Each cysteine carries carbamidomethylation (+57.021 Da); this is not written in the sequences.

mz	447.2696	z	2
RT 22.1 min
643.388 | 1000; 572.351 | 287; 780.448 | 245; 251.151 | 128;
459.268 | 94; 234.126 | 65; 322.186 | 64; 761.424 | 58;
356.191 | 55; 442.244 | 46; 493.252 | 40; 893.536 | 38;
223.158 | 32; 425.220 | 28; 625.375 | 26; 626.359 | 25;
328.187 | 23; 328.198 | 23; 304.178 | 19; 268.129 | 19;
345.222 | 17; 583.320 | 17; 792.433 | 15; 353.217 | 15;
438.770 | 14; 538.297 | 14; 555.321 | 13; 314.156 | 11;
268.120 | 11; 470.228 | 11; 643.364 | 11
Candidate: LHALNGLR 0.99
Calculated mass: 892.5243 Da
Error: +0.4 ppm
Intensity explained: 85%
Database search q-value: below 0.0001
Source protein: Carboxypeptidase G2 (CCNA_01677, A0A0H3C8N3)
Position in protein: 240-247
Precursor neutral mass: 892.525 Da
Ions assigned: a2 = 223.158 | b2 = 251.151 | b3-18 = 304.178 | b3 = 322.186 | y3-17 = 328.198 | y3 = 345.222 | internal ALNG = 356.191 | y4-17 = 442.244 | y4 = 459.268 | y5-17 = 555.321 | y5 = 572.351 | y6-17 = 626.359 | y6 = 643.388 | y7 = 780.448 | p = 893.536

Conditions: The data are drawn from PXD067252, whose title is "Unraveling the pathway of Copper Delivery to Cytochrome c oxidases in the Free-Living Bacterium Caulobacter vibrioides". Taxonomy: Caulobacter vibrioides NA1000. Conditions of this sample: strain: NA1000; material: whole cells. The protease used was trypsin. Instrument of acquisition: timsTOF Pro.